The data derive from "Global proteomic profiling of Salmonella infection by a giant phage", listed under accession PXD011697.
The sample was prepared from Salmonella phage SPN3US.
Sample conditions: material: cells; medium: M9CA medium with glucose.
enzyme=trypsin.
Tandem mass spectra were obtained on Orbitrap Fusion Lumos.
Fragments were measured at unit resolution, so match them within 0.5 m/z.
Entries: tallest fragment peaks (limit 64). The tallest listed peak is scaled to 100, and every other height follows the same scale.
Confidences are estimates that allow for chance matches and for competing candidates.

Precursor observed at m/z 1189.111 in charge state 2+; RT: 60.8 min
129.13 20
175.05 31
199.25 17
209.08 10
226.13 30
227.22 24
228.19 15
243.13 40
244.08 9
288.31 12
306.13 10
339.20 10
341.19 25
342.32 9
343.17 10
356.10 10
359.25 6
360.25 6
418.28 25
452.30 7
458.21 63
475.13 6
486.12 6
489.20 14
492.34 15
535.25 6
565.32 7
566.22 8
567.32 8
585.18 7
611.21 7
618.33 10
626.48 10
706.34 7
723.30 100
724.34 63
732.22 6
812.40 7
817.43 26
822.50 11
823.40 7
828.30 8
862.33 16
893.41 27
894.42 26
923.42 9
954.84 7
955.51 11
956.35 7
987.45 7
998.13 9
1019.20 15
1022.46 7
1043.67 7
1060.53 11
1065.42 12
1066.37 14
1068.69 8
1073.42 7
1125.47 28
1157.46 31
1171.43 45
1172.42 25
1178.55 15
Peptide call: ILNKPMNM(+15.99)QLLGDAVPHAGGER 55%; alternatively ILNKPM(+15.99)NMQLLGDAVPHAGGER 40%
Localization is not certain.
Observed mass: 2376.207 Da
Ions assigned, taking the likeliest candidate: 175.05 is y1, 199.25 is a2, 209.08 is b2-18, 341.19 is b3, 343.17 is y3-18, 418.28 is y4, 452.30 is b4-17, 489.20 is y5, 566.22 is b5, 706.34 is y7-17, 723.30 is y7, 822.50 is y8, 823.40 is y8 isotope, 893.41 is y9, 954.84 is y18(2+), 1019.20 is y19(2+), 1065.42 is y11, 1178.55 is y12